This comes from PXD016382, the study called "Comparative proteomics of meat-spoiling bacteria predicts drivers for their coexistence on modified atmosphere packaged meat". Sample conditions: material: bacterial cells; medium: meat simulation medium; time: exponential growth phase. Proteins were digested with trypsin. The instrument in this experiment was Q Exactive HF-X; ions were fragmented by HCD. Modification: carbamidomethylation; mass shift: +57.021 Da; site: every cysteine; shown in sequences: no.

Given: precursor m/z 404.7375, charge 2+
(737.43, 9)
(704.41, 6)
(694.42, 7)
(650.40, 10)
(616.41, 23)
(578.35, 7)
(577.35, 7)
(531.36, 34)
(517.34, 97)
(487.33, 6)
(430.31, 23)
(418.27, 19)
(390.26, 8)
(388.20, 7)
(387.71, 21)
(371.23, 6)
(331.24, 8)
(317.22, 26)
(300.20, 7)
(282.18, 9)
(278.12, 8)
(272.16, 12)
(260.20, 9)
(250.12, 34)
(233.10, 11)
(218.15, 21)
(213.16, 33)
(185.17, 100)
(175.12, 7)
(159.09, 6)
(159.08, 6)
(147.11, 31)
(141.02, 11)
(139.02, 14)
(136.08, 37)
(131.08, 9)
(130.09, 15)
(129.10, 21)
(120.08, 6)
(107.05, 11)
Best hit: NYLTGLK (prob. 99%)
PTMs: none
Theoretical neutral mass: 807.4491 Da
Precursor mass error: +14.1 ppm
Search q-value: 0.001
Measured neutral mass: 807.460 Da
Fragment matches: 136.08 (immonium Y), 250.12 (a2), 531.36 (y5), 147.11 (y1), 317.22 (y3), 129.10 (y1-18), 418.27 (y4), 130.09 (y1-17), 272.16 (LTG internal), 260.20 (y2), 278.12 (b2), 694.42 (y6), 300.20 (y3-17)